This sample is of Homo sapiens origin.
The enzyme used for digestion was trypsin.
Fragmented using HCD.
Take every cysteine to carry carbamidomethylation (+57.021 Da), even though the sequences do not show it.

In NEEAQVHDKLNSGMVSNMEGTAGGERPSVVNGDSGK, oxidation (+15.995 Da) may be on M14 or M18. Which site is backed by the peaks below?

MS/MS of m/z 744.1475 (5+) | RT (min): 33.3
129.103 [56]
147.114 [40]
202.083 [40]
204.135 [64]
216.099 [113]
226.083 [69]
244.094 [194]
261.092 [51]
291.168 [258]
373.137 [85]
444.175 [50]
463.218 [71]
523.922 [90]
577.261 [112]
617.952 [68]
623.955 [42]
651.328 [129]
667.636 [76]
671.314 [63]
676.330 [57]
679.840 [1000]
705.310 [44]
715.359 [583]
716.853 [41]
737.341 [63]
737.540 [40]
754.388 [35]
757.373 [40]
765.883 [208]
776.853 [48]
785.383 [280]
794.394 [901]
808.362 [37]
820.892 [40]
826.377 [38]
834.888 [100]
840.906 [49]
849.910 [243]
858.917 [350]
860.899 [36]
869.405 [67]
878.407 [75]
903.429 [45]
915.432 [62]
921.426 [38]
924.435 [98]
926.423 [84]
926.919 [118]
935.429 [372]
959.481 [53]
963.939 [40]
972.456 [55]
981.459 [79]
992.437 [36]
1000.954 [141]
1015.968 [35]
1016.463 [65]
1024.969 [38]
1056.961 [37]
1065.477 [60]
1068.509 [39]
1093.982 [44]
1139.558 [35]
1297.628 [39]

The modification must be on M14, not on M18, to fit b15++ at 834.888, y19++ at 924.435 and b17++ at 935.429. The answer is M14, corresponding to NEEAQVHDKLNSGM[Oxidation]VSNMEGTAGGERPSVVNGDSGK.

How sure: confident, 99%
Marked peaks:
147.114  y1
204.135  y2
291.168  y3
463.218  y5
577.261  y6
676.330  y7
959.481  y10
651.328  y13++
679.840  y14++
715.359  y15++
765.883  y16++
794.394  y17++
858.917  y18++
924.435  y19++
981.459  y20++
1024.969  y21++
244.094  b2
373.137  b3
444.175  b4
808.362  b7
834.888  b15++
878.407  b16++
935.429  b17++
623.955  b17+++
1000.954  b18++
667.636  b18+++
1065.477  b19++
1093.982  b20++
129.103  y1-H2O
785.383  y17-H2O++
849.910  y18-H2O++
915.432  y19-H2O++
972.456  y20-H2O++
1015.968  y21-H2O++
1016.463  y21-NH3++
226.083  b2-H2O
826.377  b15-NH3++
869.405  b16-H2O++
926.423  b17-H2O++
926.919  b17-NH3++
992.437  b18-NH3++
1056.961  b19-NH3++
216.099  a2
202.083  internal NS
261.092  internal ME